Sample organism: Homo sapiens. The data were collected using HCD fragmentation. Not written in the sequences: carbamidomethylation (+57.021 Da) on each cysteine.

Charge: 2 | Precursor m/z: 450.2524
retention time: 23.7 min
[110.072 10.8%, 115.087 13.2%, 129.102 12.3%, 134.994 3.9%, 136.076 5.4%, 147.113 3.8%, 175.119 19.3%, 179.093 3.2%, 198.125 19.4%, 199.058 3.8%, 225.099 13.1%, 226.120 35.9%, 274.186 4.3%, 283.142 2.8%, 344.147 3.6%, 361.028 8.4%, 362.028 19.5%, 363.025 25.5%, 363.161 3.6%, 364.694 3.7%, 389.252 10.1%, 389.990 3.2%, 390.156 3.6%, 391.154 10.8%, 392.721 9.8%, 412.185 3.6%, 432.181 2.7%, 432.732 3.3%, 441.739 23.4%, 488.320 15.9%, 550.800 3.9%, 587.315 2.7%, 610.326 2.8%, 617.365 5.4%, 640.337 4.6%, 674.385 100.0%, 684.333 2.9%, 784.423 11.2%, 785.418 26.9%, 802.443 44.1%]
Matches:
1) PQGEVITR, 0.99
Chemical formula: C38H66N12O13; Intensity explained: 65%; Bond coverage: 6 of 7; From protein: Nucleoredoxin (NXN, Q6DKJ4); Species: Homo sapiens
Fragment assignments:
m/z 175.119: y1
m/z 389.252: y3
m/z 488.320: y4
m/z 617.365: y5
m/z 674.385: y6
m/z 802.443: y7
m/z 226.120: b2
m/z 283.142: b3
m/z 412.185: b4
m/z 784.423: y7-H2O
m/z 785.418: y7-NH3
m/z 392.721: y7-H2O++
m/z 198.125: a2
m/z 441.739: p-NH3++